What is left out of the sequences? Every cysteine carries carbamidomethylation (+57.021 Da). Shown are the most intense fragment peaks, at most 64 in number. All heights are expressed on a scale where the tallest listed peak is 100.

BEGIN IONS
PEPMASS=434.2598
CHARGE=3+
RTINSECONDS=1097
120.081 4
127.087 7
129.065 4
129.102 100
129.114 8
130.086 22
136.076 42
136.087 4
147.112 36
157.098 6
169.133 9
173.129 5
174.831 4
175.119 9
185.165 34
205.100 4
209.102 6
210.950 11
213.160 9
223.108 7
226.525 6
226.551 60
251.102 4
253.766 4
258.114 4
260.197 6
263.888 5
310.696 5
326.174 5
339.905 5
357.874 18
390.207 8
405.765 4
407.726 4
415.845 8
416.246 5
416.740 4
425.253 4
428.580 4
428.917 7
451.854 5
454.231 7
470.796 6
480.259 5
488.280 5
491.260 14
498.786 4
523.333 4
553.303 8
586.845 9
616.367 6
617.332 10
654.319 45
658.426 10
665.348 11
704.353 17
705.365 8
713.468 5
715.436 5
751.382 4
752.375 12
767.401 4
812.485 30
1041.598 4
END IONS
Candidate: KTMKPVEQVLK
Estimated probability: 0.99
Precursor error: -0.7 ppm
Bond coverage: 8 of 10
Peak labels:
y1-H2O: 129.102
y1-NH3: 130.086
y1: 147.112
y2: 260.197
b7^2+: 407.726
prec-NH3^3+: 428.580
y8^2+: 470.796
y10^2+: 586.845
y5: 616.367
y6: 715.436
y7: 812.485

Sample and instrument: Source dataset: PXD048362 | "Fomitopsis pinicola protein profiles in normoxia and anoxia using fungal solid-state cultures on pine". The sample was taken from Fomitopsis pinicola. Proteins were digested with trypsin. Which instrument? Orbitrap Exploris 480.